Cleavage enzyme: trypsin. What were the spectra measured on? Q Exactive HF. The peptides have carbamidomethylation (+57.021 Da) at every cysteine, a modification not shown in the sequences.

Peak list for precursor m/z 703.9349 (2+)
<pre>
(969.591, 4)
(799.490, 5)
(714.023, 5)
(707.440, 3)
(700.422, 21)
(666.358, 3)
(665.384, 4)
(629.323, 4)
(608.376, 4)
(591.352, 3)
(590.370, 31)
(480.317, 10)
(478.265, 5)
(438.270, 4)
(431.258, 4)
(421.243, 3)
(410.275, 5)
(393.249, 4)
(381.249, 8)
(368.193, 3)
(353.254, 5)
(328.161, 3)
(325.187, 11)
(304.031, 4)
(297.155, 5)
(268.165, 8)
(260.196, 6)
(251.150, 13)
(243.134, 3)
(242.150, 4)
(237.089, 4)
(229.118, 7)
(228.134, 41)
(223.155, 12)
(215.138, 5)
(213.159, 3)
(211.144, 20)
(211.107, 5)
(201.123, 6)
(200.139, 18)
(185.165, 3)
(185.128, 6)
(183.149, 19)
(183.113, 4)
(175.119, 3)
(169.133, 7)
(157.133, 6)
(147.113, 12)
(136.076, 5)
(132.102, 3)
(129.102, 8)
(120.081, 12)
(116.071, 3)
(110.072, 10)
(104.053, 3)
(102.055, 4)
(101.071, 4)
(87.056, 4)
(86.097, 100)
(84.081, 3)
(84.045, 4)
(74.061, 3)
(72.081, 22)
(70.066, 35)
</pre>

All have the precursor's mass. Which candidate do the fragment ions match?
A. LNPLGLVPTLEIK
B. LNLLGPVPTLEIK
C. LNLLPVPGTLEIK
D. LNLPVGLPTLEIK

Pick A, LNPLGLVPTLEIK.

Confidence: almost certain, 99%
Annotated peaks: imm. L/I (86.097), b2 (228.134), imm. P (70.066), y11 2+ (590.370), imm. V (72.081), y6 (700.422), internal PL (211.144), internal PL-CO (183.149), a2 (200.139), y1 (147.113), b3 (325.187), internal PLGLV (480.317), internal PLG (268.165), internal PLGL (381.249), y1-H2O (129.102), y2 (260.196), y7 (799.490), a4 (410.275), b2-NH3 (211.107), b5-NH3 (478.265), internal TL (215.138), b4 (438.270), imm. E (102.055), imm. N (87.056), y9 (969.591), b6 (608.376), imm. E-H2O (84.045), b6-NH3 (591.352), imm. K-NH3 (84.081), b4-NH3 (421.243), internal LE (243.134), imm. T (74.061), internal LV (213.159), internal LV-CO (185.165), b7 (707.440)